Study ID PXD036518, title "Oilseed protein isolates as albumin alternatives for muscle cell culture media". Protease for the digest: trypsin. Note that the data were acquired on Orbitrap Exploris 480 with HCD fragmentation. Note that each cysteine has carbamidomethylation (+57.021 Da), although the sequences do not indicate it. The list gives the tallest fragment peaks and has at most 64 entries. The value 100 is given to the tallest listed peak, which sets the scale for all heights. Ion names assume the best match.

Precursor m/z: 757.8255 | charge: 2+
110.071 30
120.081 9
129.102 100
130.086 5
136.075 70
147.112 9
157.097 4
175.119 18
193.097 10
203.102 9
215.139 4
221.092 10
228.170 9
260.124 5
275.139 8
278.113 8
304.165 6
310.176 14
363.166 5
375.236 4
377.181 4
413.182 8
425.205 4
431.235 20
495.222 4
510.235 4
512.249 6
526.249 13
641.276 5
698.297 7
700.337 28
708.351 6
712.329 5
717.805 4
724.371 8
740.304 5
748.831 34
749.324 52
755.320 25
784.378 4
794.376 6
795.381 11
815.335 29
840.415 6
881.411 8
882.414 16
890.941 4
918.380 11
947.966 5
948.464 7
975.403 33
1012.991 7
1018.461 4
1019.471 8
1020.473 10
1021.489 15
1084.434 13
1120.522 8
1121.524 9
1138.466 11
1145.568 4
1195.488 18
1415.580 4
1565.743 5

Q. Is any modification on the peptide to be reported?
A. Yes. What should be reported: deamidation on N10.

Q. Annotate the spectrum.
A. 147.112 is y1+ +K | 310.176 is y2+ +Y | 425.205 is y3+ +D | 526.249 is y4+ +T | 641.276 is y5+ +N[Deamidated] | 698.297 is y6+ +G | 755.320 is y7+ +G | 918.380 is y8+ +Y | 975.403 is y9+ +G | 1138.466 is y10+ +Y | 1195.488 is y11+ +G | 1415.580 is y13+ +GY | 157.097 is b2+ +VG | 377.181 is b4+ +YG | 130.086 is y1-NH3+ | 129.102 is a2+ | 193.097 is internal GY-CO | 221.092 is internal GY | 278.113 is internal GYG | 136.075 is imm(Y)

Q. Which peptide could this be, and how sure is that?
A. VGYGYGYGGN[Deamidated]TDYK (99%)

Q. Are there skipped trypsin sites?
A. No missed sites.

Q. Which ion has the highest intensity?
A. The peak at m/z 129.102 comes from a2+, that is, the first 2 residues (VG), charge 1+, minus CO.

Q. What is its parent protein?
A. Oleosin (HID58_007303, A0ABQ8EDV4, Brassica napus), residues 32 to 45 (other genes whose proteins hold it: 1).

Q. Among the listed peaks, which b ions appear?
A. b2 and b4.